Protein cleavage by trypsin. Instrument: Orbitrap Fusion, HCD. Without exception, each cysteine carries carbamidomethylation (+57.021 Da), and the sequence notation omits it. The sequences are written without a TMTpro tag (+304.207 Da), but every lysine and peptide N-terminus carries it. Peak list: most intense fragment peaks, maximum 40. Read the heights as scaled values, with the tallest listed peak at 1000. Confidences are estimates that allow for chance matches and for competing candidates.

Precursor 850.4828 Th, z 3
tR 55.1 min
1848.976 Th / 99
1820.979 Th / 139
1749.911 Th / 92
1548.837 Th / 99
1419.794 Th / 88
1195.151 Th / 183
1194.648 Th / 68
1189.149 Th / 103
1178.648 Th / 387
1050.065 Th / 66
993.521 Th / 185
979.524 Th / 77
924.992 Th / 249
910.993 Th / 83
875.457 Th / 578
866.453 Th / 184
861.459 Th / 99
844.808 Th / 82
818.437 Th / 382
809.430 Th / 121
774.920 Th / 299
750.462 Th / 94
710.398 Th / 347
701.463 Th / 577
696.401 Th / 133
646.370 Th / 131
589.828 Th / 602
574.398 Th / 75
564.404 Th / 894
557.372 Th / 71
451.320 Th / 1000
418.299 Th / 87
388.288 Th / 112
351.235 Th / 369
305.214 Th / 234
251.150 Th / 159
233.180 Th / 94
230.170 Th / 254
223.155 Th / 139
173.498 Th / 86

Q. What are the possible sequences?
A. LRPQTYDLQESNVHLK
Estimated probability: 99%

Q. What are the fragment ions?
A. HL-CO internal (223.155) | HL internal (251.150) | intact tag (305.214) | y3++ (351.235) | b1 (418.299) | y1 (451.320) | b2-NH3 (557.372) | y2 (564.404) | b2 (574.398) | b7++ (589.828) | b8++ (646.370) | y3 (701.463) | b9++ (710.398) | b10++ (774.920) | b11-H2O++ (809.430) | b11++ (818.437) | precursor-NH3+++ (844.808) | b12-H2O++ (866.453) | b12++ (875.457) | b13++ (924.992) | y14-H2O++ (979.524) | b14++ (993.521) | b15++ (1050.065) | b7 (1178.648) | b9 (1419.794) | b10 (1548.837) | b12 (1749.911) | a13 (1820.979) | b13 (1848.976)

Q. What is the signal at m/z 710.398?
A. m/z 710.398 represents b9++, namely the first 9 residues (LRPQTYDLQ), charge 2+.

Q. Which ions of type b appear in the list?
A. b1, b2, b7, b8, b9, b10, b11, b12, b13, b14 and b15.

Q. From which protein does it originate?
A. Septin-8 (Septin8, B0BNF1), residues 83 to 98.

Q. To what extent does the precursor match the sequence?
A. By calculation the m/z is 850.4826, which means an error of +0.3 ppm.